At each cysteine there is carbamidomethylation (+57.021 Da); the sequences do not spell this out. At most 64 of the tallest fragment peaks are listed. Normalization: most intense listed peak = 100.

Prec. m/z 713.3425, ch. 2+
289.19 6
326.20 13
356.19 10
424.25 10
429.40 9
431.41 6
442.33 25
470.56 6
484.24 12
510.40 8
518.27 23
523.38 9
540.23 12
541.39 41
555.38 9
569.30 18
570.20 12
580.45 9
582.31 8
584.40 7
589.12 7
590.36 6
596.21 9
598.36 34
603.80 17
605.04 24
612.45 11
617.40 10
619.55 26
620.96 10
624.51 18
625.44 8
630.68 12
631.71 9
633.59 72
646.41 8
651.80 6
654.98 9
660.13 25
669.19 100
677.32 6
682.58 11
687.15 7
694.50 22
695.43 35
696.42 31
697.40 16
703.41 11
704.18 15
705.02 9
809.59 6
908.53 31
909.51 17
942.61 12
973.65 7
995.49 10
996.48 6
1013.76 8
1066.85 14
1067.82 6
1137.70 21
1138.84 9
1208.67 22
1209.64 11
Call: THNMPLDVSAAAGAA - 0.99
Mods: none
Precursor mass error: -1.0 ppm
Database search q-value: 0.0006
From protein: Type 1 encapsulin shell protein EncA (encA, Q1D6H4)
Neutral mass: 1424.670 Da
Cleavage: one end was not made by the enzyme
Stretches of unproven order: T1-M4, P5-L6
Fragment annotation: 289.19 = y4; 431.41 = y6; 484.24 = b4; 518.27 = y7; 605.04 = b12++; 617.40 = y8; 633.59 = b13++; 669.19 = b14++; 677.32 = b6-NH3; 694.50 = b6; 809.59 = b7; 908.53 = b8; 909.51 = b8 M+1; 942.61 = y11; 995.49 = b9; 996.48 = b9 M+1; 1137.70 = b11; 1138.84 = b11 M+1; 1208.67 = b12; 1209.64 = b12 M+1

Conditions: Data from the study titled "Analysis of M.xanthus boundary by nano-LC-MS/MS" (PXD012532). Sample source (organism): Myxococcus xanthus DK 1622. The sample: strain: DK1622; material: colony cells from interaction zone; medium: CTT agar (1.5%); pairing: wild type with wild type (non-boundary); genotype: wild type. The peptides come from proteins digested with trypsin. Instrument used: LTQ Orbitrap Velos. Fragmentation used: CID. Fragments were measured at unit resolution, so match them within 0.5 m/z.